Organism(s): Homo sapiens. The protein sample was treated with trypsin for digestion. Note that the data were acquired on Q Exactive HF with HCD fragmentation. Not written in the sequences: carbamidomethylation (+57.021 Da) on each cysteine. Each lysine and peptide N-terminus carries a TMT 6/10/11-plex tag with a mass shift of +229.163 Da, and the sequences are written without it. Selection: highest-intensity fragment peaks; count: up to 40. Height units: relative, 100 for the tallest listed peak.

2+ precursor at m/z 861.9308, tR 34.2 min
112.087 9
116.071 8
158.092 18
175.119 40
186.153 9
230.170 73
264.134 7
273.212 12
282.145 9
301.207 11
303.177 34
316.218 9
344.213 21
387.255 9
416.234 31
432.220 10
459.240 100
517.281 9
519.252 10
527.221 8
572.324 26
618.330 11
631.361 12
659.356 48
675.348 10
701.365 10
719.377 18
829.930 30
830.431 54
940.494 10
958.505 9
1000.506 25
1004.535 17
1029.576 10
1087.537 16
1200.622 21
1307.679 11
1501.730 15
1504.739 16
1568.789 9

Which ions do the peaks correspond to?
175.119 y1 +R; 303.177 y3 +GA; 432.220 y4 +E; 519.252 y5 +S; 344.213 b1 +N; 459.240 b2 +D; 572.324 b3 +L; 659.356 b4 +S; 958.505 b7 +PTT; 158.092 y1-NH3; 1000.506 y10-CH4SO; 1087.537 y11-CH4SO; 1200.622 y12-CH4SO; 940.494 b7-H2O; 316.218 a1; 631.361 a4; 829.930 precursor-CH4SO++; 112.087 immonium R-NH3; 230.170 cleaved tag; 830.431 precursor-CH4SO++ iso1

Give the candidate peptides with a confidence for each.
NDLSPTTVM(ox)SEGAR - 99%

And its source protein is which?
Flavin reductase (NADPH) (BLVRB, P30043), residues 79 to 92.

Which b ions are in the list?
b1, b2, b3, b4 and b7.

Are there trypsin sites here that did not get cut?
Missed cleavages: none.